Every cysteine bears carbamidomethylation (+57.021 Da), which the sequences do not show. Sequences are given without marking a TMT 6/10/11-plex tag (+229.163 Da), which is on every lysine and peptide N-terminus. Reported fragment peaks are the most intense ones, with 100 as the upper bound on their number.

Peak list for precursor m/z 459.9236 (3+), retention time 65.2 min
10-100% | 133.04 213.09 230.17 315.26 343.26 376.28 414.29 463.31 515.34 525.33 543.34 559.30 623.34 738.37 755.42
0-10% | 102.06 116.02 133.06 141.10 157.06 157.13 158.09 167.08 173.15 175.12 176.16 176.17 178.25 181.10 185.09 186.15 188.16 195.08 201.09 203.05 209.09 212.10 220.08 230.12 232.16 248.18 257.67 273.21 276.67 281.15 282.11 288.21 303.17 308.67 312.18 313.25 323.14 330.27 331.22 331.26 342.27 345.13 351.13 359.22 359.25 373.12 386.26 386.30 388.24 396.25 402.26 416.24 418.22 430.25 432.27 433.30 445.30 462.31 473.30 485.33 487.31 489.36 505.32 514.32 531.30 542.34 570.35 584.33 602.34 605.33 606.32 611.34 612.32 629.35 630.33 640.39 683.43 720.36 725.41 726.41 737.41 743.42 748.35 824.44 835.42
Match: LAEPDCSK
Estimated probability: 0.99
Molecular formula: C53[13C]8H102N12[15N]2O19S; Calculated mass: 1376.7375 Da; Precursor error: +8.3 ppm; Intensity explained: 77%; Backbone bonds with an ion: 7 of 7; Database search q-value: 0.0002; Protein: Adenylate kinase (adk, B8G1Y7); Residues the ladder does not order: none
Labelled peaks: b3 543.34, b2 414.29, y2 463.31, y1 376.28, tag ion 230.17, b1 343.26, y3 623.34, a3 515.34, int. PD 213.09, immonium C(cam) 133.04, b5 755.42, y4 738.37, a1 315.26, b3-18 525.33, a2 386.30, int. PD-28 185.09, immonium E 102.06, y4-18 720.36, b5-18 737.41, y2-18 445.30, y3-18^2+ 303.17, y5^2+ 418.22, y3-17 606.32, y1-17 359.25, int. PDC 373.12, y5 835.42, y3^2+ 312.18, y3-18 605.33, y2^2+ 232.16, b4 640.39, int. AE 201.09

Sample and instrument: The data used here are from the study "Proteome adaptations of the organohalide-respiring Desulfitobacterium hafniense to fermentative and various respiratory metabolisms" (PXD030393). The biological material was derived from Desulfitobacterium hafniense DCB-2. Sample conditions: strain: DCB-2; material: cells; extract: OFF-Gel peptide fraction; fraction: 01. Proteolysis was carried out with trypsin. Spectra were recorded on Orbitrap Fusion Lumos using HCD fragmentation.